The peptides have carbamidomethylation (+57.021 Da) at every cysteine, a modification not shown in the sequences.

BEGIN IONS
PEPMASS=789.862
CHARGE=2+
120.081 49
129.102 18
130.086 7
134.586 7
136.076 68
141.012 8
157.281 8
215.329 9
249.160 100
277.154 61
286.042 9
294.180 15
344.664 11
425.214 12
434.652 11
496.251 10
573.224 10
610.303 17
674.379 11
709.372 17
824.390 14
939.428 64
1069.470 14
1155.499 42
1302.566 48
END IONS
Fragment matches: 120.081 immonium F, 129.102 y1-H2O, 130.086 y1-NH3, 136.076 immonium Y, 249.160 a2, 277.154 b2, 294.180 y2, 425.214 y3, 496.251 y4, 610.303 y5, 709.372 y6, 824.390 y7, 939.428 y8, 1155.499 y10, 1302.566 y11
Assignment: LYFSEN(+0.98)DVNAMFK [99%]
Modifications: deamidation on N6
Theoretical neutral mass: 1577.7072 Da
Explained intensity: 85%
Cleavages seen: 9 of 12
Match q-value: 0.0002
Precursor neutral mass: 1577.709 Da
Order not fixed by the main ion series: L1-Y2, S4-E5, F12-K13

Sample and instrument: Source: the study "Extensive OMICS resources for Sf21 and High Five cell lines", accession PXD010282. Species in the dataset: Spodoptera frugiperda and Trichoplusia ni. Experimental condition: strain: High Five; material: cells; extract: tryptic peptides, high pH reversed-phase prefractionated; method: MaxQuant Andromeda peak list, HCD FTMS. The peptides come from proteins digested with trypsin. Charge deconvolution was applied to those fragments whose charge was readable.